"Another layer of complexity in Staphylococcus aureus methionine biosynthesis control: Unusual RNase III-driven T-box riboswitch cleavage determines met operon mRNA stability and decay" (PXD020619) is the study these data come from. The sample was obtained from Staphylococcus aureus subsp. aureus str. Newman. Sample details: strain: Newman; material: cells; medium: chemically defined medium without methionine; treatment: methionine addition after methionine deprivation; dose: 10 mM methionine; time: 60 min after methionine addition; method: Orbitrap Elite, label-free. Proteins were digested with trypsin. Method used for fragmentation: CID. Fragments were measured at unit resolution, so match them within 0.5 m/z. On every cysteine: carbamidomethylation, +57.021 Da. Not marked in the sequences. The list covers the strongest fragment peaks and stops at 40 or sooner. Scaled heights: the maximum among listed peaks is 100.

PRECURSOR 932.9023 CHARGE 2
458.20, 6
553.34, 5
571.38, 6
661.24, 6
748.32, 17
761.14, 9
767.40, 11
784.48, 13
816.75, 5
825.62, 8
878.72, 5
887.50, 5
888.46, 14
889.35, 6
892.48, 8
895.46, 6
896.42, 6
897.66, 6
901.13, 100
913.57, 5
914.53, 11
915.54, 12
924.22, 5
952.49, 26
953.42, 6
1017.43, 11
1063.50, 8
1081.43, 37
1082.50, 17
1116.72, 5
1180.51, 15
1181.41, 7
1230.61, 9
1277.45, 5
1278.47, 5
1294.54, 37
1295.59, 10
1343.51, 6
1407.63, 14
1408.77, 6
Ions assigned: 661.24 y5, 748.32 y6, 1081.43 y9, 1180.51 y10, 1294.54 y11, 1407.63 y12, 761.14 y13²⁺, 825.62 y14²⁺, 458.20 b4, 571.38 b5, 784.48 b7, 913.57 b8, 1063.50 y9-H2O, 1277.45 y11-NH3, 553.34 b5-H2O, 767.40 b7-NH3, 952.49 b9-H2O or y8, 1082.50 y9 iso1, 1181.41 y10 iso1, 1295.59 y11 iso1, 1408.77 y12 iso1
Call: SQEILNVEGM(ox)SCGHCK (very strong, 99%)
PTMs: oxidation on M10
Calculated monoisotopic mass: 1863.7914 Da
Precursor mass error: -0.7 ppm
Bonds covered: 9 of 15
Taxon: Staphylococcus aureus